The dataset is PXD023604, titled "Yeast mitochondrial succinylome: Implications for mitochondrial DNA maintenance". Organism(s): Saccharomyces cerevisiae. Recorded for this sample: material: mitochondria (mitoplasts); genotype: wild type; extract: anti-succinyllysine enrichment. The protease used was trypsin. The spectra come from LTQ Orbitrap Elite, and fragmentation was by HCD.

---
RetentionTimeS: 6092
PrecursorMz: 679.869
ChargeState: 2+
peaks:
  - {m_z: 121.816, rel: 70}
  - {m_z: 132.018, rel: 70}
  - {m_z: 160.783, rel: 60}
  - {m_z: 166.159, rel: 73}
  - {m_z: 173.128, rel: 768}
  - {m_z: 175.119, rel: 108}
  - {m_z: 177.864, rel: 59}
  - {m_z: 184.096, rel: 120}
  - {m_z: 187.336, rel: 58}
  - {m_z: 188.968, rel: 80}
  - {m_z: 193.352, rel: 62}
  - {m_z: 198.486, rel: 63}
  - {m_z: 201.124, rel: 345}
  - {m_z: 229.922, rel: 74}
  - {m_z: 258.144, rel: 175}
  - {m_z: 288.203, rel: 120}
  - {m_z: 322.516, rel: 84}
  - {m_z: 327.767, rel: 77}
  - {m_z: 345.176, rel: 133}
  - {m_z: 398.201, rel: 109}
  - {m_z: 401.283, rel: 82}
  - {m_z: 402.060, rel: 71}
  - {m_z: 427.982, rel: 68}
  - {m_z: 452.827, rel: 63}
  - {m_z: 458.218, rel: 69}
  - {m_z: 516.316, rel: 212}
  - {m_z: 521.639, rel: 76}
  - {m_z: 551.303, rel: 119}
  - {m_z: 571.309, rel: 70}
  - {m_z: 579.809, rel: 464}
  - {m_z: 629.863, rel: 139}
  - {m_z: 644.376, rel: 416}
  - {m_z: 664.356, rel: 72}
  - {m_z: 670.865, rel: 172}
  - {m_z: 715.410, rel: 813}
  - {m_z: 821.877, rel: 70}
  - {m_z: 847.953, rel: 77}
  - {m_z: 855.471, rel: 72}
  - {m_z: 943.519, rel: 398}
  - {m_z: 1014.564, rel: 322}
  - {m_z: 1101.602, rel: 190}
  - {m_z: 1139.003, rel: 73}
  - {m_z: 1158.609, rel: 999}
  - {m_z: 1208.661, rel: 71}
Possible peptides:
1. SIGSAK[Succinyl]AQDILR | 90%
Mods: succinylation on K6
Molecular formula: C57H99N17O21
Theoretical neutral mass: 1357.7201 Da
Intensity explained: 75%
Bond coverage: 10 of 11
Protein match: Probable electron transfer flavoprotein subunit beta (CIR1, P42940)
Location: 70-81
Protein's organism: Saccharomyces cerevisiae
Cleavage: one end was not made by the enzyme
Annotated peaks: y10+ 1158.609; y6+ 715.410; a2+ 173.128; y10++ 579.809; y5+ 644.376; y7+ 943.519; b2+ 201.124; y8+ 1014.564; y4+ 516.316; y9+ 1101.602; b3+ 258.144; parent-H2O++ 670.865; b4+ 345.176; y2+ 288.203; y9++ 551.303; b5-H2O+ 398.201; y1+ 175.119; y3+ 401.283